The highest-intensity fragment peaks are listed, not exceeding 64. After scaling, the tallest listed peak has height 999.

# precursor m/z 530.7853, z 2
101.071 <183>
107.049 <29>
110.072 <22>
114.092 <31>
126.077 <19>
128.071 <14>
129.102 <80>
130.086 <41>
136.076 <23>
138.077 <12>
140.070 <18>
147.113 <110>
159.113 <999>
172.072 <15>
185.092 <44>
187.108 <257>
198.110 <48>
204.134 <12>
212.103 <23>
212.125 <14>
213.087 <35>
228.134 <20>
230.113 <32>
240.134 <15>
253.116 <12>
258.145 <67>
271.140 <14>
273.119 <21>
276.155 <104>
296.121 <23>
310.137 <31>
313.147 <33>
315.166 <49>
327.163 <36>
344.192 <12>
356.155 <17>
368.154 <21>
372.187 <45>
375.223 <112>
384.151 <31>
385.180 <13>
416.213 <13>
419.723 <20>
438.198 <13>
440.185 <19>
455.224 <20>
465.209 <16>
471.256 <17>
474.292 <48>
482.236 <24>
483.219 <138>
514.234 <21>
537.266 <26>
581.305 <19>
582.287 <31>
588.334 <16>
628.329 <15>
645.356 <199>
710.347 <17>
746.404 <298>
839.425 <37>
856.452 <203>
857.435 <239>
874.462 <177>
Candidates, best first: {"SVQTGNVVEK": 0.99}
PTMs: none
Elemental formula: C44H77N13O17
Precursor error: +0.0 ppm
Share of listed intensity explained: 78%
From protein: Elongation factor P (efp, Q55119)
Protein positions: 43-52
Organism: Synechocystis sp.
Marked peaks:
| m/z | ion |
|---|---|
| 101.071 | immonium Q |
| 129.102 | y1-H2O |
| 130.086 | y1-NH3 |
| 147.113 | y1 |
| 159.113 | a2 |
| 172.072 | internal GN |
| 187.108 | b2 |
| 212.103 | internal QT-H2O |
| 228.134 | internal VQ |
| 230.113 | internal QT |
| 258.145 | y2-H2O |
| 271.140 | internal GNV |
| 273.119 | internal TGN |
| 276.155 | y2 |
| 315.166 | b3 |
| 372.187 | internal TGNV |
| 375.223 | y3 |
| 416.213 | b4 |
| 455.224 | b5-H2O |
| 474.292 | y4 |
| 588.334 | y5 |
| 628.329 | y6-NH3 |
| 645.356 | y6 |
| 746.404 | y7 |
| 856.452 | y8-H2O |
| 857.435 | y8-NH3 |
| 874.462 | y8 |

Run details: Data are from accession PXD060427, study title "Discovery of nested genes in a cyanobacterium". In terms of species, the sample is from Synechocystis sp. PCC 6803. The study combined ribosome profiling and deep proteomics to identify nested genes in the cyanobacterium Synechocystis sp. PCC 6803. FLAG-tagged proteins, including nested-gene products and their host-gene products, with sfGFP-FLAG as control, were expressed from a rhamnose-inducible plasmid and subjected to anti-FLAG co-immunoprecipitation in triplicate. Recorded for this sample: strain: PCC 6803 wild type; material: cells; genotype: wild type carrying rhamnose-inducible FLAG-tagged protein plasmid; medium: CD medium, high-density cultivation; time: 24 h after rhamnose induction; extract: anti-FLAG co-immunoprecipitation eluate. enzyme=trypsin. Mass spectrometer used: Q Exactive HF. Note that fragments of known charge are reported as if singly charged.